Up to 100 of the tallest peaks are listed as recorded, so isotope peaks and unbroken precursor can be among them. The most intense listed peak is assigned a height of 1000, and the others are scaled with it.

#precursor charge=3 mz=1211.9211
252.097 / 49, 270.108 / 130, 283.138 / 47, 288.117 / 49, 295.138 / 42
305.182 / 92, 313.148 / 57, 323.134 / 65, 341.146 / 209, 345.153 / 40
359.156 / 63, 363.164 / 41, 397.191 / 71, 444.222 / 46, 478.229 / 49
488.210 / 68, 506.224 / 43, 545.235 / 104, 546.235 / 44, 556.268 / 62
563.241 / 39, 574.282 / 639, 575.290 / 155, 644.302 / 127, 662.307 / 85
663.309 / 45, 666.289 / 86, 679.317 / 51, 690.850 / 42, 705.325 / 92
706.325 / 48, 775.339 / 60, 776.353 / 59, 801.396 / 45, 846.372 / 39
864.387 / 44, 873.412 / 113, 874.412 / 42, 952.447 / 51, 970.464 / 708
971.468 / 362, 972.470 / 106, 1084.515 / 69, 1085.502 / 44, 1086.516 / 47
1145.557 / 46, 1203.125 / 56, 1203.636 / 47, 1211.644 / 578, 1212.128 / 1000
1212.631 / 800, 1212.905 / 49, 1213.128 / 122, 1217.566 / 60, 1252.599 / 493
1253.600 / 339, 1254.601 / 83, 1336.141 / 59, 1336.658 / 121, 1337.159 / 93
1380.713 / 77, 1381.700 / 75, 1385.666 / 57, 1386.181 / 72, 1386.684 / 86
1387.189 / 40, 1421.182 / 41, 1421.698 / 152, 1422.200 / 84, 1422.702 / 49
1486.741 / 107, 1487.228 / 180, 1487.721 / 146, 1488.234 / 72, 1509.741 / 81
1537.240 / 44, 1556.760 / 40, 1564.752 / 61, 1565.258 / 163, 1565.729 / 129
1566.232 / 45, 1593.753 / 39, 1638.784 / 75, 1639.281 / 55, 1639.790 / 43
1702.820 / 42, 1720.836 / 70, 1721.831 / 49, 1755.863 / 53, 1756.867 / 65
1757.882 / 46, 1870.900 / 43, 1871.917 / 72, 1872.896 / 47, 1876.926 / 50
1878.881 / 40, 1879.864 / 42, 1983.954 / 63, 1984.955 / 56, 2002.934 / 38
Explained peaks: 305.182 -> y3, 574.282 -> y6, 705.325 -> y7, 776.353 -> y8, 873.412 -> y9, 970.464 -> y10, 1084.515 -> y11, 1252.599 -> y13, 1380.713 -> y14, 690.850 -> y14 2+, 1509.741 -> y15, 1755.863 -> y17, 1870.900 -> y18, 1983.954 -> y19, 1336.141 -> y25 2+, 1385.666 -> y26 2+, 1421.182 -> y27 2+, 1486.741 -> y28 2+, 1564.752 -> y30 2+, 288.117 -> b3, 359.156 -> b4, 506.224 -> b5, 563.241 -> b6, 662.307 -> b7, 864.387 -> b9, 1878.881 -> b18, 556.268 -> y6-H2O, 952.447 -> y10-H2O, 270.108 -> b3-H2O, 341.146 -> b4-H2O, 488.210 -> b5-H2O, 545.235 -> b6-H2O, 644.302 -> b7-H2O, 775.339 -> b8-H2O, 846.372 -> b9-H2O, 478.229 -> a5, 283.138 -> int(PAN), 363.164 -> int(SAFG), 397.191 -> int(PPAM), 546.235 -> b6-H2O 13C, 575.290 -> y6 13C, 663.309 -> b7 13C, 706.325 -> y7 13C, 874.412 -> y9 13C, 971.468 -> y10 13C, 972.470 -> y10 13C2, 1253.600 -> y13 13C, 1254.601 -> y13 13C2, 1565.258 -> y30 2+ 13C, 1756.867 -> y17 13C, 1757.882 -> y17 13C2, 1871.917 -> y18 13C, 1984.955 -> y19 13C
Possible sequences:
1) EASAFGVMAVDESDKIIDFVEKPANPPAMPGDASK - secure
Calculated mass: 3632.7379 Da | Matched intensity: 53% | Backbone bonds with an ion: 21 of 34 | From protein: Glucose-1-phosphate adenylyltransferase (glgC, A0A2T9Q9P8) | Protein positions: 174-208 | Organism: Salmonella enterica

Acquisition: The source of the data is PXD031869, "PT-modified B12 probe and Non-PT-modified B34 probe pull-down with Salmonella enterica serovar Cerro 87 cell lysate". The biological material was derived from Salmonella enterica subsp. enterica serovar Cerro. Digestion was done with trypsin. The instrument in this experiment was Q Exactive.